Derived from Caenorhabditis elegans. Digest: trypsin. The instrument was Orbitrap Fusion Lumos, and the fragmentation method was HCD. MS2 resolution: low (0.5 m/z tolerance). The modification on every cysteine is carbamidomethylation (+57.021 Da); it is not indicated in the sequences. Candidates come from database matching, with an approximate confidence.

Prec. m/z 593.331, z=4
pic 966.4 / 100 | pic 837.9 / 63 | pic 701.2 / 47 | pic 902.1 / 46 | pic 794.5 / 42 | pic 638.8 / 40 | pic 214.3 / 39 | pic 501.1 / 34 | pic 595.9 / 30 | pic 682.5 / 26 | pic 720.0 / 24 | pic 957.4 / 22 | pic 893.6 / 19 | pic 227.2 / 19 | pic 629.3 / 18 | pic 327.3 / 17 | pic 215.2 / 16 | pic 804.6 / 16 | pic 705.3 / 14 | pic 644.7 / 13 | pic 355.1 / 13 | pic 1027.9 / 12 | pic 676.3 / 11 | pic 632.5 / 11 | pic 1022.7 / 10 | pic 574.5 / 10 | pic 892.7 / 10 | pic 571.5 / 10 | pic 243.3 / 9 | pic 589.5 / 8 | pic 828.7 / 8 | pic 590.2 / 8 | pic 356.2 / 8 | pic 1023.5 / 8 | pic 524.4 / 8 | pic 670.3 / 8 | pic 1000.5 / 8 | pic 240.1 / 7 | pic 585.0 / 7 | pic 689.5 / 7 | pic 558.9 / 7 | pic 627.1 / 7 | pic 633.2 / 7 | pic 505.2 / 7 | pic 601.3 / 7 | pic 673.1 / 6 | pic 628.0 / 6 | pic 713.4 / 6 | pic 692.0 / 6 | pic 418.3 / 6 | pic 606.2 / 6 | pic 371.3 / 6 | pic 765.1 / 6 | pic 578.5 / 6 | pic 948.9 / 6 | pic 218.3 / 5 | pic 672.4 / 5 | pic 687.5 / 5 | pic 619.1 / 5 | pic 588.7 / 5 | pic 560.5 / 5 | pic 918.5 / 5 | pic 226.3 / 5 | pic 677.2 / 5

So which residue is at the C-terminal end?
It is lysine (K).

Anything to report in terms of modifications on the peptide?
Negative.

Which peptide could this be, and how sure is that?
#1 NVIIEQSWGSPKITKDGVTVAK (high)

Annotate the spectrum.
- 218.3: y2
- 418.3: y4
- 574.5: y6
- 689.5: y7
- 629.3: y12++
- 701.2: y14++
- 837.9: y16++
- 966.4: y18++
- 644.7: y18+++
- 1022.7: y19++
- 682.5: y19+++
- 720.0: y20+++
- 214.3: b2
- 327.3: b3
- 1027.9: b19++
- 571.5: y11-H2O++
- 828.7: y16-H2O++
- 892.7: y17-H2O++

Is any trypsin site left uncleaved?
2, on the C-terminal side of K12 and K15.

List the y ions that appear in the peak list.
y2, y4, y6, y7, y12, y14, y16, y18, y19 and y20.

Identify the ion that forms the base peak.
Ion: y18++. m/z: 966.4. Corresponds to the last 18 residues (EQSWGSPKITKDGVTVAK), charge 2+.

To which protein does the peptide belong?
Chaperonin homolog Hsp-60, mitochondrial (hsp-60, P50140), residues 52 to 73.